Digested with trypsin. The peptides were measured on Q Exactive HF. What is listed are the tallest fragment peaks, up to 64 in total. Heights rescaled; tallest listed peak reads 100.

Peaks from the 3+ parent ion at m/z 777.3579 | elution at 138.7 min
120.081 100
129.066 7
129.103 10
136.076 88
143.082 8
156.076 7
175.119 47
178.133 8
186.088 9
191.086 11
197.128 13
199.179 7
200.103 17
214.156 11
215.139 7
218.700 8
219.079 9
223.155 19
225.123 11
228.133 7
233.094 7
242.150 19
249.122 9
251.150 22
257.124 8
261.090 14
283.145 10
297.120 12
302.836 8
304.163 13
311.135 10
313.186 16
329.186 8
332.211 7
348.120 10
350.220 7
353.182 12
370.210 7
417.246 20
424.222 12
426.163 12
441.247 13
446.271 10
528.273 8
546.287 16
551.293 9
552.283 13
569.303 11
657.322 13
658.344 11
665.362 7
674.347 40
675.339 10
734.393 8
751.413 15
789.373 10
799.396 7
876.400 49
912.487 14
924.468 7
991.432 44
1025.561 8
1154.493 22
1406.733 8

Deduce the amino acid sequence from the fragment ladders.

At charge 3+, a precursor m/z of 777.3579 gives a neutral mass of 2329.052 Da.

Here is the y series, read from the C-terminus and starting from water plus a proton (19.018):
y1 175.119: +156.101 = R
y2 304.163: +129.044 = E
y3 417.246: +113.083 = L/I
y4 546.287: +129.041 = E
y5 674.347: +128.060 = Q
y6 789.373: +115.026 = D
y7 876.400: +87.027 = S
y8 991.432: +115.032 = D
y9 1154.493: +163.061 = Y
The last y ion falls 1175.57 short of MH+, which corresponds to an unassigned stretch

b series, reading in from the N-terminus, initial value a proton (1.007):
b2 242.150: +241.143 = possibly L/I + Q
b3 313.186: +71.036 = A
b4 441.247: +128.061 = Q
b5 569.303: +128.056 = Q

Joining the ladders at b 569.303 and y 1154.493: 607.27 = an unassigned stretch

Sequence with mass gaps: (241.143 Da)AQQ(607.27 Da)YDSDQELER. L = Leu or Ile.

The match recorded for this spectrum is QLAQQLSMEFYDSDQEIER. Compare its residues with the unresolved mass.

241.143 = QL (calculated 241.143)
607.27 = LSMEF (calculated 607.268)
Calculated mass 2329.053 Da; observed 2329.052 Da.

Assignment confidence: 0.99
Fragment ions:
- imm F, 120.081
- imm Y, 136.076
- y1, 175.119
- int SM-CO, 191.086
- int AQ, 200.103
- a2, 214.156
- int SM, 219.079
- b2-NH3, 225.123
- int ME-CO, 233.094
- b2, 242.150
- int QQ, 257.124
- int ME, 261.090
- y2, 304.163
- b3, 313.186
- int SME, 348.120
- int QQL, 370.210
- y3, 417.246
- b4-NH3, 424.222
- int FYD, 426.163
- b4, 441.247
- y4-H2O, 528.273
- y4, 546.287
- b5-H2O, 551.293
- b5-NH3, 552.283
- b5, 569.303
- y5-NH3, 657.322
- b6-NH3, 665.362
- y5, 674.347
- b7-H2O, 751.413
- y6, 789.373
- y7, 876.400
- y8, 991.432
- y9, 1154.493